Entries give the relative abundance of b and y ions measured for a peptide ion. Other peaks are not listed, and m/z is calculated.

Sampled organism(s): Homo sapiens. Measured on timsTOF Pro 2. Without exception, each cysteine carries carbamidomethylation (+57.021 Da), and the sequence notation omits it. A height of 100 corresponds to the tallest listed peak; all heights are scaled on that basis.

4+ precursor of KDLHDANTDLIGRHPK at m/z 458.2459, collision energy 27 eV
244.166 [85.8] (y2)
381.224 [51.5] (y3)
505.731 [67.4] (b9++)
537.326 [54.4] (y4)
562.273 [84.0] (b10++)
575.820 [87.0] (y10++)
594.347 [68.7] (y5)
609.299 [13.0] (b5)
611.339 [49.1] (y11++)
668.852 [93.5] (y12++)
680.336 [16.0] (b6)
707.431 [65.7] (y6)
737.381 [58.0] (y13++)
793.905 [65.7] (b14++)
820.515 [100.0] (y7)
935.542 [42.6] (y8)
1036.590 [41.4] (y9)

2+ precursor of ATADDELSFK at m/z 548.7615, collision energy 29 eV
294.181 [27.1] (y2)
381.213 [34.8] (y3)
494.297 [23.0] (y4)
603.226 [15.3] (b6)
623.340 [23.8] (y5)
738.367 [39.2] (y6)
853.394 [62.2] (y7)
924.431 [100.0] (y8)
1025.479 [2.5] (y9)

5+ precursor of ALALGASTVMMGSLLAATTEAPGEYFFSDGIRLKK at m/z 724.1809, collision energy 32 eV
369.250 [89.4] (b4)
497.308 [72.0] (b6)
584.340 [72.0] (b7)
685.388 [76.5] (b8)
714.498 [65.9] (y6)
784.456 [43.2] (b9)
828.941 [88.6] (y14++)
829.525 [76.5] (y7)
864.459 [100.0] (y15++)
928.981 [71.2] (y16++)
979.505 [80.3] (y17++)
1030.028 [57.6] (y18++)
1063.626 [69.7] (y9)
1065.547 [64.4] (y19++)
1101.066 [60.6] (y20++)
1103.559 [31.8] (b12)
1157.608 [67.4] (y21++)
1190.591 [27.3] (b13)

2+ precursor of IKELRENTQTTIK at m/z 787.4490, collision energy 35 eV
691.398 [100.0] (y6)
883.500 [41.6] (b7)
934.484 [48.8] (y8)
1090.585 [43.4] (y9)
1314.701 [44.0] (b11)

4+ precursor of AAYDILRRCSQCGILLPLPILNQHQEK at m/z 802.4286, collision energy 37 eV
404.214 [34.4] (y3)
534.256 [66.3] (b5)
541.273 [58.6] (y4)
553.801 [69.4] (y9++)
669.331 [49.0] (y5)
715.412 [40.1] (y12++)
776.361 [27.4] (b13++)
783.374 [33.8] (y6)
803.441 [32.5] (b7)
832.903 [34.4] (b14++)
889.445 [100.0] (b15++)
896.458 [57.3] (y7)
945.987 [82.2] (b16++)
1001.051 [61.8] (y17++)
1009.543 [41.4] (y8)
1051.056 [80.3] (b18++)
1106.595 [49.0] (y9)
1156.124 [69.4] (b20++)
1219.679 [43.9] (y10)
1316.732 [45.2] (y11)

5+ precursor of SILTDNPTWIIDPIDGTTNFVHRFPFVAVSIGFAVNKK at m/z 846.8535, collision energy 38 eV
314.207 [82.1] (b3)
763.446 [100.0] (y7)
842.425 [26.8] (b8)
876.530 [82.1] (y8)
890.517 [83.1] (y16++)
963.562 [73.2] (y9)
1028.505 [63.4] (b9)
1062.631 [22.3] (y10)
1082.115 [87.5] (y19++)
1133.668 [8.0] (y11)
1141.589 [78.6] (b10)
1254.673 [32.1] (b11)
1431.277 [61.6] (y26++)

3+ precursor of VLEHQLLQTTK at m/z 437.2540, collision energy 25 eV
349.208 [46.0] (y3)
477.267 [97.3] (y4)
479.261 [41.3] (b4)
484.780 [100.0] (y8++)
549.301 [30.0] (y9++)
582.325 [40.0] (b10++)
590.351 [71.3] (y5)
605.843 [54.7] (y10++)
607.320 [21.3] (b5)
703.435 [60.0] (y6)
720.404 [62.0] (b6)
831.493 [76.7] (y7)
833.488 [46.7] (b7)
968.552 [48.0] (y8)

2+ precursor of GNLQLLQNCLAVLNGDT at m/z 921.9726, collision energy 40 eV
285.156 [56.6] (b3)
406.157 [46.9] (y4)
413.214 [32.6] (b4)
519.241 [100.0] (y5)
526.298 [72.9] (b5)
618.309 [30.1] (y6)
639.382 [25.5] (b6)
689.346 [59.2] (y7)
767.441 [50.5] (b7)
881.484 [35.2] (b8)
1041.515 [35.2] (b9)
1076.504 [21.9] (y10)
1154.599 [43.9] (b10)
1204.563 [40.3] (y11)
1225.636 [61.7] (b11)
1317.647 [14.3] (y12)
1324.704 [52.5] (b12)
1430.731 [45.9] (y13)
1437.788 [34.2] (b13)

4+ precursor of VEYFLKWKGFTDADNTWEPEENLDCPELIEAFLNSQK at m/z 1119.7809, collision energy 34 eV
476.246 [42.8] (y4)
581.827 [30.7] (y10++)
589.330 [23.6] (y5)
694.875 [18.9] (y12++)
736.399 [39.2] (y6)
807.436 [26.9] (y7)
936.479 [20.3] (y8)
1049.563 [3.2] (y9)
1116.026 [100.0] (b18++)
1123.536 [14.7] (y19++)
1464.672 [35.1] (b24++)
1544.687 [22.1] (b25++)

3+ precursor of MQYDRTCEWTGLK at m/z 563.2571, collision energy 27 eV
260.106 [22.6] (b2)
317.218 [24.7] (y3)
418.266 [17.3] (y4)
575.787 [1.9] (y9++)
604.345 [21.7] (y5)
633.301 [42.9] (y10++)
714.787 [27.7] (b11++)
714.832 [100.0] (y11++)
733.388 [13.7] (y6)
771.329 [23.2] (b12++)
778.862 [46.7] (y12++)
795.345 [18.6] (b6)
893.419 [4.3] (y7)
994.466 [15.3] (y8)

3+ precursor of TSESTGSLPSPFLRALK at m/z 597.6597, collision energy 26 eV
318.130 [49.3] (b3)
405.162 [20.9] (b4)
422.774 [53.8] (y7++)
466.290 [60.0] (y8++)
506.209 [46.7] (b5)
514.816 [70.7] (y9++)
563.231 [59.1] (b6)
571.358 [41.3] (y10++)
643.385 [42.7] (y12++)
650.263 [52.4] (b7)
693.909 [62.6] (y13++)
737.425 [100.0] (y14++)
763.347 [12.4] (b8)
801.946 [39.6] (y15++)
844.540 [14.7] (y7)
845.462 [78.7] (y16++)
1028.625 [40.0] (y9)